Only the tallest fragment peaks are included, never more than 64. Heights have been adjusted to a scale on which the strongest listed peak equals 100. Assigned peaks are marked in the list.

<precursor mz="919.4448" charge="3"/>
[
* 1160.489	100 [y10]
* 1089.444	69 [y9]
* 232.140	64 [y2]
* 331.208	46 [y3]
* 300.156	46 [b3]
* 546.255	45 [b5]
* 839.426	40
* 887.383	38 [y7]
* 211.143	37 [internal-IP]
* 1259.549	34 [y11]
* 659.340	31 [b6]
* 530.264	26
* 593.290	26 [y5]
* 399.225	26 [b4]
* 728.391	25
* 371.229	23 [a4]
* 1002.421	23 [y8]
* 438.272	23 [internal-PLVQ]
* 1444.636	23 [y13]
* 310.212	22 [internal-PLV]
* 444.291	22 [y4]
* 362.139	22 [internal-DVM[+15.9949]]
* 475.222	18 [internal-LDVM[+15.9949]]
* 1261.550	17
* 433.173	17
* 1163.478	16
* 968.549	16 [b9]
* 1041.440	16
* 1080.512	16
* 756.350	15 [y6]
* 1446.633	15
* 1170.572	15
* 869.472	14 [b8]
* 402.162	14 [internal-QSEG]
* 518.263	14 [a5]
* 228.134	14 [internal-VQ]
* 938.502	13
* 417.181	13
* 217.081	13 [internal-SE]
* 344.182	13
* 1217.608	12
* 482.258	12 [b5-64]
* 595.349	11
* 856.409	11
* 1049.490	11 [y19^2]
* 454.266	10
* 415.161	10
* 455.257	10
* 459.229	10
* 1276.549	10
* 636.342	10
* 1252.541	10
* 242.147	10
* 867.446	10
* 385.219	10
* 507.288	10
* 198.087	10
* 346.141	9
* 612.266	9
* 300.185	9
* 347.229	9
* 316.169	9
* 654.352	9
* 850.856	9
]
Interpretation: ALDVM[+15.9949]IPLVQSEGQVASDMYC[+45.9877]LVGR 90%
Protein match: mitogen-activated protein kinase kinase kinase (MAP3K5, A0A8C0M897)
Precursor neutral mass: 2755.313 Da

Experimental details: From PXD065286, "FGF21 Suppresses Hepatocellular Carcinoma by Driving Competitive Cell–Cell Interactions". Sample source (organism): Canis lupus familiaris. The sample: strain: MDCK; material: cells; genotype: FLAG-tagged ASK1 stable expression with tetracycline-inducible Scrib shRNA; extract: biotin switch, anti-FLAG immunoprecipitation of ASK1, trypsin digest. Protein digestion was performed with trypsin. Instrument for these spectra: Q Exactive.